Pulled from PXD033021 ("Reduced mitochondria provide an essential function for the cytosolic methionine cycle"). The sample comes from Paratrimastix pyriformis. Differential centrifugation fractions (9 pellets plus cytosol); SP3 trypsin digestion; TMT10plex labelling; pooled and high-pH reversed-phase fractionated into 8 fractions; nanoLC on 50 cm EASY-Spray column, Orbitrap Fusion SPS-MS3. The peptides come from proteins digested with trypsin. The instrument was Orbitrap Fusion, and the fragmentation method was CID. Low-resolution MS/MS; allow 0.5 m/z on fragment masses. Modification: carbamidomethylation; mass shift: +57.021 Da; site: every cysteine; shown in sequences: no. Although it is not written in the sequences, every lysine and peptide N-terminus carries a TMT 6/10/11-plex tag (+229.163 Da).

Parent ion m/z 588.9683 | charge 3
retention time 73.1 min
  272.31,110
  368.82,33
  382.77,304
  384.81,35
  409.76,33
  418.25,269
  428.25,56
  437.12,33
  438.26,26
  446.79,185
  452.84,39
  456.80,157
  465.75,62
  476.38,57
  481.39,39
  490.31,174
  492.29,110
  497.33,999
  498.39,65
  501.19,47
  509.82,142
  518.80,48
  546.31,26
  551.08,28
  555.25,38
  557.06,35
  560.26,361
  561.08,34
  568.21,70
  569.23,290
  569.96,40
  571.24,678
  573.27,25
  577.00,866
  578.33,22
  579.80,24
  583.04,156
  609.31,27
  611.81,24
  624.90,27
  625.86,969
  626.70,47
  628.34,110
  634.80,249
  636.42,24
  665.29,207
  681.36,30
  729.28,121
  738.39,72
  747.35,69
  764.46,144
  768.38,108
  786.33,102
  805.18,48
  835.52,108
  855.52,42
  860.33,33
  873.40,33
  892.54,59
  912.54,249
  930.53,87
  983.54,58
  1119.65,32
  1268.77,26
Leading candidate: SYANVAGSGTMPQPR (0.99)
Molecular formula: C72[13C]4H122N21[15N]O24S
Precursor mass error: +0.2 ppm
Share of listed intensity explained: 64%
Bond coverage: 9 of 14
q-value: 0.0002
Protein: Nuclear transport factor 2 (PAPYR_1340, A0ABQ8UTJ8)
Organism: Paratrimastix pyriformis
Neutral mass: 1763.883 Da
Order not shown by the fragments: S1-N4, P12-Q13, P14-R15
Identified fragments: y2 = 272.31; b5++ = 382.77; b6++ = 418.25; b7++ = 446.79; y9-H2O++ = 456.80; y9++ = 465.75; b8-H2O++ = 481.39; b8++ = 490.31; y10-H2O++ = 492.29; y4 = 497.33; y4 iso1 = 498.39; b9-H2O++ = 509.82; b9++ = 518.80; b10-H2O++ = 560.26; b10++ = 569.23; precursor-H2O+++ = 583.04; b11-H2O++ = 625.86; y5 = 628.34; b4 = 665.29; y6 = 729.28; b13-H2O++ = 738.39; b5 = 764.46; y7-H2O = 768.38; y7 = 786.33; b6 = 835.52; y8 = 873.40; b7 = 892.54; y9 = 930.53; y10-H2O = 983.54; b10-H2O = 1119.65